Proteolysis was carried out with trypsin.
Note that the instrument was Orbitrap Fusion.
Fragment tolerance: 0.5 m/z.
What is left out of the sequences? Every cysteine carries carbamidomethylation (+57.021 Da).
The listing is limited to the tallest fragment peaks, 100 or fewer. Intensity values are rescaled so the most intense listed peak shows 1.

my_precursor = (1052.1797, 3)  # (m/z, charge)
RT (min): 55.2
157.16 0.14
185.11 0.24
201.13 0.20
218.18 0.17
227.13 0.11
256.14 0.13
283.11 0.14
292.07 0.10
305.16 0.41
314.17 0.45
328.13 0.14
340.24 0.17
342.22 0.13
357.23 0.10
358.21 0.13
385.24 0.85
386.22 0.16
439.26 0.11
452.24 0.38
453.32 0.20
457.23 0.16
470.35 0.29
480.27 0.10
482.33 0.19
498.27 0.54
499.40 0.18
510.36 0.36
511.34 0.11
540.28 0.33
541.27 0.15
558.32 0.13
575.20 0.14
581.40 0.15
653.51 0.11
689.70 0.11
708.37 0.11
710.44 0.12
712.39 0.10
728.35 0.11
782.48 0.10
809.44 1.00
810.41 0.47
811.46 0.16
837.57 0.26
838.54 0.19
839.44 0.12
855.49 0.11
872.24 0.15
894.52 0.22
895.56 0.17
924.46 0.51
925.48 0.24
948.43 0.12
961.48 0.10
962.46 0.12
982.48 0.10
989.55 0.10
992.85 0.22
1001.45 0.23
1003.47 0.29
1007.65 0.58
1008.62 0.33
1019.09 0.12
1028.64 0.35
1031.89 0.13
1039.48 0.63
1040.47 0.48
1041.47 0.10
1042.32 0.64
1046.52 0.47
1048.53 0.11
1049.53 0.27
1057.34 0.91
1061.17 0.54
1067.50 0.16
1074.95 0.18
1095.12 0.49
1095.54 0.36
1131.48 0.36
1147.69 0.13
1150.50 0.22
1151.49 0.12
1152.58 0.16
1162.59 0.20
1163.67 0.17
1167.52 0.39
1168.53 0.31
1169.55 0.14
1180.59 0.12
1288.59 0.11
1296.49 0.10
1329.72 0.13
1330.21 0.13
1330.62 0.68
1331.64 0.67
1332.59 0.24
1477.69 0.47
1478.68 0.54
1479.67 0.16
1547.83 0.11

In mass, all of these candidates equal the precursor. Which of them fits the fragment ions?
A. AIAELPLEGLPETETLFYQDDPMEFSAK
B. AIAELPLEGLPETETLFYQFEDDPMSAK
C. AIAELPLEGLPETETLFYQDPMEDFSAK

(A)

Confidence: 0.99
Fragment matches: 809.44 y7+, 385.24 b4+, 1330.62 y11+, 1331.64 y11+ isotope, 1039.48 y9+, 1007.65 b10+, 498.27 b5+, 1478.68 y12+ isotope, 924.46 y8+, 1040.47 y9+ isotope, 810.41 y7+ isotope, 1046.52 p-H2O+++, 1477.69 y12+, 305.16 y3+, 1167.52 y10+, 452.24 y4+, 1131.48 y19++, 1008.62 b10+ isotope, 1168.53 y10+ isotope, 470.35 a5+, 837.57 b8+ or y14-H2O++, 925.48 y8+ isotope, 185.11 b2+, 1150.50 y10-NH3+ or y20-H2O++, 894.52 b9+, 201.13 y2-NH3+, 499.40 b5+ isotope, 218.18 y2+, 386.22 b4+ isotope, 581.40 y5+, 157.16 a2+, 256.14 b3+, 712.39 y6+, 961.48 y16++